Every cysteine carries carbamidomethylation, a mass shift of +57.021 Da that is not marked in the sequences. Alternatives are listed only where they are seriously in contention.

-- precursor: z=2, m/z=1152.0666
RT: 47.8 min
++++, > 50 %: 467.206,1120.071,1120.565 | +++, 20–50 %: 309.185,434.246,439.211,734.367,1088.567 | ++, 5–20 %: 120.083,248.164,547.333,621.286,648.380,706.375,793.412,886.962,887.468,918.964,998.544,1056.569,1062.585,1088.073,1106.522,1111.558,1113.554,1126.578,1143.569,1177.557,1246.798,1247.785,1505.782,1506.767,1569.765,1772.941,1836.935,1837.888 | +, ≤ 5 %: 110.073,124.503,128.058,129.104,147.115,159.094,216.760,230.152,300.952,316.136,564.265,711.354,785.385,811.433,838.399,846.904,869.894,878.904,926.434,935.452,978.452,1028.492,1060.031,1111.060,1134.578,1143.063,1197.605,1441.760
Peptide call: ANSGHPGLPM(ox)GAAPM(ox)AYTLWTK [high]
Mods: oxidation on M10 and oxidation on M15; Theoretical neutral mass: 2302.0875 Da; Intensity explained: 71%; Backbone bonds with an ion: 13 of 21; Neutral mass: 2302.119 Da; Order taken from the database: A1-H5, P9-M10, G11-A12, P14-A16
Fragment annotation: [(1120.57, "precursor-CH4SO++ M+1"), (1120.07, "precursor-CH4SO++"), (467.21, "b5+"), (734.37, "b8+"), (434.25, "y3+"), (439.21, "a5+"), (1177.56, "b13+"), (248.16, "y2+"), (706.38, "a8+"), (918.96, "y17++"), (1126.58, "y9+"), (1569.77, "y14+"), (887.47, "y17-CH4SO++ M+1"), (547.33, "y4+"), (648.38, "y5+"), (1143.57, "precursor-NH3++"), (886.96, "y17-CH4SO++"), (1836.94, "y17+"), (1106.52, "b12+"), (1113.55, "b13-CH4SO+"), (621.29, "b7+"), (110.07, "immonium H"), (878.90, "b18++"), (869.89, "b18-H2O++"), (811.43, "y6+"), (129.10, "y1-H2O+"), (159.09, "immonium W"), (1143.06, "precursor-H2O++"), (785.39, "y14++"), (926.43, "b19-H2O++"), (147.12, "y1+"), (1028.49, "b20++"), (564.27, "b6+"), (935.45, "b19++"), (1197.61, "y10+"), (230.15, "y2-H2O+"), (316.14, "int(APM(ox))"), (978.45, "b10+")]

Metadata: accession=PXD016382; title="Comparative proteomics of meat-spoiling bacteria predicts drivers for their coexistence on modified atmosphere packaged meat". Sample details: material: bacterial cells; medium: meat simulation medium; time: exponential growth phase. Protein cleavage by trypsin. Run on Q Exactive HF-X, fragmented with HCD.